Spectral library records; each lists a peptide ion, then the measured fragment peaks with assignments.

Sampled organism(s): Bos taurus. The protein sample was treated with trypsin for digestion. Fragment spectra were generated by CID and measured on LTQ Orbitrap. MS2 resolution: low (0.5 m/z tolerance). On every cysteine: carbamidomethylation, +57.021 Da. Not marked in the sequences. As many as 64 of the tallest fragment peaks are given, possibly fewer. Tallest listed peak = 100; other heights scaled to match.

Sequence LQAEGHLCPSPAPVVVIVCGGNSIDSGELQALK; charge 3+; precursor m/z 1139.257
#1 572.60, int 21 [y(5)]
#2 758.66, int 20 [y(7)]
#3 773.35, int 15
#4 779.07, int 13 [b(15) 2+]
#5 811.64, int 17
#6 828.54, int 34 [b(16) 2+]
#7 845.61, int 42 [y(8)]
#8 861.28, int 15
#9 876.09, int 13 [b(17)-H2O 2+]
#10 895.65, int 14
#11 905.66, int 16
#12 934.45, int 17
#13 935.34, int 15
#14 960.63, int 87 [y(9)]
#15 980.29, int 22 [y(19) 2+]
#16 997.34, int 16
#17 1007.94, int 13
#18 1020.72, int 27 [y(20)-H2O 2+]
#19 1058.45, int 18
#20 1059.71, int 14
#21 1071.99, int 38 [b(21) 2+]
#22 1073.54, int 25 [y(10)]
#23 1078.34, int 13 [y(21) 2+]
#24 1093.32, int 19
#25 1106.47, int 16
#26 1172.25, int 29 [b(23) 2+]
#27 1182.72, int 17
#28 1219.99, int 24
#29 1228.87, int 54 [b(24) 2+]
#30 1253.30, int 14
#31 1261.66, int 33 [b(12)]
#32 1274.78, int 24 [y(12)]
#33 1277.78, int 22
#34 1286.33, int 64 [b(25) 2+]
#35 1311.63, int 15
#36 1330.12, int 26
#37 1331.85, int 23 [y(13)]
#38 1371.85, int 13
#39 1372.88, int 18
#40 1388.82, int 27 [y(14)]
#41 1407.74, int 14
#42 1413.92, int 51 [b(28)-H2O 2+]
#43 1422.97, int 63 [b(28) 2+]
#44 1437.80, int 15
#45 1459.22, int 20 [y(28) 2+]
#46 1470.26, int 15
#47 1479.29, int 53 [b(29) 2+]
#48 1479.90, int 20
#49 1498.05, int 18
#50 1507.67, int 25
#51 1531.71, int 16
#52 1534.69, int 53
#53 1543.29, int 73 [b(30) 2+]
#54 1544.02, int 44
#55 1548.96, int 63 [y(15)]
#56 1570.54, int 18
#57 1578.99, int 87 [b(31) 2+]
#58 1626.34, int 16
#59 1627.04, int 16
#60 1635.39, int 100 [b(32) 2+]
#61 1636.19, int 40
#62 1648.06, int 20
#63 1656.08, int 22 [b(16)]
#64 1657.28, int 13 [b(16) isotope]
Assignment confidence: firm

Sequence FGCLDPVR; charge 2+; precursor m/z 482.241
#1 175.14, int 8 [y(1)]
#2 204.96, int 4
#3 246.19, int 6
#4 274.02, int 10 [y(2)]
#5 284.21, int 3
#6 290.49, int 2
#7 331.33, int 2
#8 337.27, int 2
#9 345.42, int 2
#10 353.20, int 3
#11 354.26, int 3 [y(3)-NH3]
#12 359.09, int 4
#13 364.64, int 6
#14 365.30, int 32 [b(3)]
#15 369.61, int 2
#16 371.24, int 100 [y(3)]
#17 376.35, int 2
#18 380.26, int 35 [y(6) 2+]
#19 387.37, int 6
#20 389.09, int 4
#21 403.03, int 6
#22 403.94, int 2
#23 407.88, int 2
#24 410.00, int 5
#25 415.76, int 3
#26 416.92, int 4
#27 424.82, int 11
#28 425.54, int 6
#29 426.45, int 2
#30 430.54, int 4
#31 436.15, int 2
#32 444.79, int 3
#33 446.10, int 3
#34 450.12, int 14 [a(4)]
#35 451.11, int 3
#36 486.23, int 7 [y(4)]
#37 502.20, int 3
#38 549.48, int 2
#39 557.23, int 2
#40 558.33, int 2
#41 565.22, int 4
#42 566.11, int 2
#43 567.54, int 9
#44 576.27, int 3
#45 593.29, int 21 [b(5)]
#46 599.45, int 60 [y(5)]
#47 606.54, int 2
#48 607.63, int 3
#49 609.15, int 2
#50 615.10, int 3
#51 623.55, int 2
#52 645.50, int 2
#53 656.16, int 2
#54 672.60, int 2
#55 680.73, int 2
#56 716.44, int 2
#57 751.49, int 2
#58 752.60, int 2
#59 759.50, int 15 [y(6)]
#60 789.76, int 3
#61 816.60, int 16 [y(7)]
#62 830.59, int 2
#63 831.90, int 4
#64 832.82, int 2
Assignment confidence: firm